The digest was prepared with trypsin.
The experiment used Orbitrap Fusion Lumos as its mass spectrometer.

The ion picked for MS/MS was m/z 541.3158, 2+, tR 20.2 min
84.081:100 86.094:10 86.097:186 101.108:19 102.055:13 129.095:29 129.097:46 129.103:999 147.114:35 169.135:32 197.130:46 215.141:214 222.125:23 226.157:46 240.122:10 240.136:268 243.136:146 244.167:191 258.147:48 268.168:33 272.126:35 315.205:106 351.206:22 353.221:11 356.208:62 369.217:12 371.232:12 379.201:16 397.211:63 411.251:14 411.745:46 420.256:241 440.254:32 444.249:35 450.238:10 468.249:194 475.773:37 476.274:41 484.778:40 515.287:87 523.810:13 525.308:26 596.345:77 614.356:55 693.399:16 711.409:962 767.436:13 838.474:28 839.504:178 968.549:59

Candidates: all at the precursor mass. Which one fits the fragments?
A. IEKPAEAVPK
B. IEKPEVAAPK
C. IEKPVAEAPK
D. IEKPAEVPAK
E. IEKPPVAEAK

Final answer: C, IEKPVAEAPK. Matches among the b and y ions: 12 for A, 14 for B, 17 for C, 12 for D and 10 for E.

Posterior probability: 99%
Annotated peaks: 84.08 (K-NH3 immonium), 86.10 (L/I immonium), 101.11 (K immonium), 102.06 (E immonium), 129.10 (y1-H2O), 147.11 (y1), 169.14 (internal PV-CO), 197.13 (internal PV), 215.14 (a2), 226.16 (y2-H2O), 243.14 (b2), 244.17 (y2), 258.15 (y5^2), 268.17 (internal PVA), 272.13 (internal AEA), 315.21 (y3), 353.22 (b3-H2O), 356.21 (y7^2), 371.23 (b3), 397.21 (internal PVAE), 411.25 (y8-H2O^2), 411.75 (y8-NH3^2), 420.26 (y8^2), 444.25 (y4), 468.25 (internal PVAEA), 475.77 (y9-H2O^2), 476.27 (y9-H2O^2 M+1), 484.78 (y9^2), 515.29 (y5), 596.35 (y6-H2O), 614.36 (y6), 693.40 (y7-H2O), 711.41 (y7), 767.44 (b7), 838.47 (b8), 839.50 (y8), 968.55 (y9)